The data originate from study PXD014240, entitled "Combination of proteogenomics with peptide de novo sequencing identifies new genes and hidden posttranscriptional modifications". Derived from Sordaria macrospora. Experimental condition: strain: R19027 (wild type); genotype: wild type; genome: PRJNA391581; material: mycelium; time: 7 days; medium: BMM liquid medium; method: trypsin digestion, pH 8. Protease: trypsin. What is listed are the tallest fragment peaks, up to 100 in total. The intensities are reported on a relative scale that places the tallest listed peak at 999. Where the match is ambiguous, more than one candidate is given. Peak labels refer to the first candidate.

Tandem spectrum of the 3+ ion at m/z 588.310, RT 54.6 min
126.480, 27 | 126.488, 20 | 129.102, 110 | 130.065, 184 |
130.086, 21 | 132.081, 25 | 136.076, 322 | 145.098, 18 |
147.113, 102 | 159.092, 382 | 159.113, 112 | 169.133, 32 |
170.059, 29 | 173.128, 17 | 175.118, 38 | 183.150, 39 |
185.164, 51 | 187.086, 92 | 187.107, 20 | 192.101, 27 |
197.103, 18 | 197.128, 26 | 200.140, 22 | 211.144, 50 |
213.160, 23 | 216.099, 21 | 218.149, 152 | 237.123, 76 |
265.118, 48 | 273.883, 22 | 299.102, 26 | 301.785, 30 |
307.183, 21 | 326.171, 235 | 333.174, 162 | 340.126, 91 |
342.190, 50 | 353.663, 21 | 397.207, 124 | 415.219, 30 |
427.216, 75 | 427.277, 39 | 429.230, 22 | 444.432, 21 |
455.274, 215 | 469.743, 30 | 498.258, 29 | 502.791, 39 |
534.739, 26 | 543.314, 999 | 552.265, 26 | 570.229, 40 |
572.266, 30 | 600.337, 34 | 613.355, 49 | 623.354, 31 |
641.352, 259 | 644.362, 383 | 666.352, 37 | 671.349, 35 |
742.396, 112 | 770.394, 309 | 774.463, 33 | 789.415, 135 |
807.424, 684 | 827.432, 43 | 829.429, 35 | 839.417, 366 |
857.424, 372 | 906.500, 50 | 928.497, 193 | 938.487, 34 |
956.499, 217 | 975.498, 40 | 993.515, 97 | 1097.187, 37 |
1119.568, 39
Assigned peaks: {"147.11": "y1 +K", "218.15": "y2 +A", "333.17": "y3 +D", "543.31": "y5 +PL", "644.36": "y6 +T", "807.42": "y7 +Y", "906.50": "y8 +V", "993.52": "y9 +S", "342.19": "b3 +GRQ", "455.27": "b4 +L", "641.35": "b5 +W", "770.39": "b6 +E", "857.42": "b7 +S", "956.50": "b8 +V", "1119.57": "b9 +Y", "129.10": "y1-18", "130.09": "y1-17", "200.14": "y2-18", "429.23": "y4-17", "789.42": "y7-18", "975.50": "y9-18", "197.10": "b2-17", "623.35": "b5-18", "839.42": "b7-18", "938.49": "b8-18", "469.74": "b8-18(2+)", "427.28": "a4", "613.36": "a5", "742.40": "a6", "829.43": "a7", "928.50": "a8", "159.11": "internal SV-28", "183.15": "internal PL-28", "187.11": "internal SV", "211.14": "internal PL", "237.12": "internal YT-28", "265.12": "internal YT", "326.17": "internal PLD", "397.21": "internal PLDA", "427.22": "internal TPLD", "136.08": "immonium Y", "159.09": "immonium W"}
Proposed sequence: GRQLWESVYTPLDAK
Posterior probability: 99%
Molecular formula: C80H123N21O24
Calculated mass: 1761.9050 Da
Intensity explained: 84%
Bond coverage: 11 of 14
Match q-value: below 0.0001
Precursor neutral mass: 1761.908 Da
Order taken from the database: G1-Q3, P11-L12